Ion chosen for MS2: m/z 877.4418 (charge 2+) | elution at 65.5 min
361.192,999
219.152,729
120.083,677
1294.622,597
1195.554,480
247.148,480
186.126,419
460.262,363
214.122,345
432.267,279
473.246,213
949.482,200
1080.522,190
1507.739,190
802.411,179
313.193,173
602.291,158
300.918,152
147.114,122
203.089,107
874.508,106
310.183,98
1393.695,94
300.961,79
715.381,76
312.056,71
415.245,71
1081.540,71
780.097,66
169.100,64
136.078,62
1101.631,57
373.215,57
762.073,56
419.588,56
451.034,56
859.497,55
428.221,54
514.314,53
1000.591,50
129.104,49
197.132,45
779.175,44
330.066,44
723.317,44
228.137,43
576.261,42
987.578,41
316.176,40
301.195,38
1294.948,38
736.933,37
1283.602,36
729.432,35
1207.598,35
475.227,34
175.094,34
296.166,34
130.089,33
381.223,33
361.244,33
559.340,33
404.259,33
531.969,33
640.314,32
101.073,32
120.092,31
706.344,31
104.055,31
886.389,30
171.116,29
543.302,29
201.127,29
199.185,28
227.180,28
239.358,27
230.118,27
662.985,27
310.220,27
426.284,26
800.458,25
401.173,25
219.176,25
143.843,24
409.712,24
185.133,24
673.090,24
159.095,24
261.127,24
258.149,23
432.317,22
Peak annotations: 147.11 y1 | 310.18 y2 | 473.25 y3 | 602.29 y4 | 715.38 y5 | 802.41 y6 | 949.48 y7 | 1080.52 y8 | 1195.55 y9 | 1294.62 y10 | 1393.70 y11 | 1507.74 y12 | 247.15 b2 | 361.19 b3 | 460.26 b4 | 129.10 y1-H2O | 130.09 y1-NH3 | 219.15 a2 | 432.27 a4 | 186.13 int(VN-CO) | 201.13 int(SL) | 214.12 int(VN) | 313.19 int(VNV) | 428.22 int(NVVD) | 104.06 M immonium | 120.08 F immonium | 136.08 Y immonium
First choice: FVNVVDMFSLEYYK [high]
PTMs: none; Molecular formula: C84H120N16O23S; Theoretical neutral mass: 1752.8433 Da; Mass error: +14.7 ppm; Bond coverage: 12 of 13; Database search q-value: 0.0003; Protein match: Glycosyl transferase family 1 domain-containing protein (CNY62_04685, A0A1D2LXV5); Taxon: Brochothrix thermosphacta; Observed mass: 1752.869 Da; Order taken from the database: F1-V2

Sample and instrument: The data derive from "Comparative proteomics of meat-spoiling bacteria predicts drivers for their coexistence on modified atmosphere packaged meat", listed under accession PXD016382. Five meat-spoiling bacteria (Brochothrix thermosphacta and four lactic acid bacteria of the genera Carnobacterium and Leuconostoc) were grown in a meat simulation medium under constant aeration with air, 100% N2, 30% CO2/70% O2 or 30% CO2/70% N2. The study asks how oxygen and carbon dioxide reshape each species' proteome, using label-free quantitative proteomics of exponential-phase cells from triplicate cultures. Sample details: material: bacterial cells; medium: meat simulation medium; time: exponential growth phase. Protein cleavage by trypsin. Spectra were acquired by HCD fragmentation; the instrument was Q Exactive HF-X.